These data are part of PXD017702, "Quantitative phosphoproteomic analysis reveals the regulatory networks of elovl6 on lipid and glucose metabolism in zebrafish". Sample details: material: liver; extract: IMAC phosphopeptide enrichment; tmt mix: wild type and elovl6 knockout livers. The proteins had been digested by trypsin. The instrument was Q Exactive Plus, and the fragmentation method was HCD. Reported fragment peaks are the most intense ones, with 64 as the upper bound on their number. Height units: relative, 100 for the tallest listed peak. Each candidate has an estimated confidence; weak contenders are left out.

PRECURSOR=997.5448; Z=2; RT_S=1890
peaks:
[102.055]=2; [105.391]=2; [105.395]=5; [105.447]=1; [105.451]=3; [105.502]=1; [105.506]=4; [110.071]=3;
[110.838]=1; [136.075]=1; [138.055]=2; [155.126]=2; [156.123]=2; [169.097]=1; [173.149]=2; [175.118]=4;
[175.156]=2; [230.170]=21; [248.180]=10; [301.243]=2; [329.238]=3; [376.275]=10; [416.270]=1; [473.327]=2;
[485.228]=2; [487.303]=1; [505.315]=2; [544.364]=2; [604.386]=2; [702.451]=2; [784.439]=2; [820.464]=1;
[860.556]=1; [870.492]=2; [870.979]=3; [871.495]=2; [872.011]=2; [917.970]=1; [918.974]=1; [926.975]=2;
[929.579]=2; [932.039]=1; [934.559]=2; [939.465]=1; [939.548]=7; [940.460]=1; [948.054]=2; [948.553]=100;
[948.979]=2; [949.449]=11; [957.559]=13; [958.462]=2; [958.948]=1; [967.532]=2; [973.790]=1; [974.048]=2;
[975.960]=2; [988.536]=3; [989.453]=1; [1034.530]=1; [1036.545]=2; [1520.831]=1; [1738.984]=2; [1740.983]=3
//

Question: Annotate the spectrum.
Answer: 376.28 y1 +K[TMT6plex], 505.32 y2 +E, 604.39 y3 +V, 820.46 y5 +SE, 967.53 y6 +F, 329.24 b1 +[TMT6plex]-V, 416.27 b2 +S, 860.56 b4 +SK[TMT6plex], 487.30 y2-18, 1036.55 y7-98, 784.44 y10-98^2, 929.58 b5-98, 1520.83 b10-98, 301.24 a1, 948.55 parent-98^2, 988.54 parent-18^2, 102.06 imm E, 230.17 cleaved tag

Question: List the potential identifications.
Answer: [TMT6plex]-VSSK[TMT6plex]S[Phospho]FSEVEK[TMT6plex]
Conf.: confident, 98%

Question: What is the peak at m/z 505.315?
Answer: The peak at m/z 505.315 comes from y2, that is, the last 2 residues (EK), charge 1+.

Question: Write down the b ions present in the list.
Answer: b1, b2 and b4.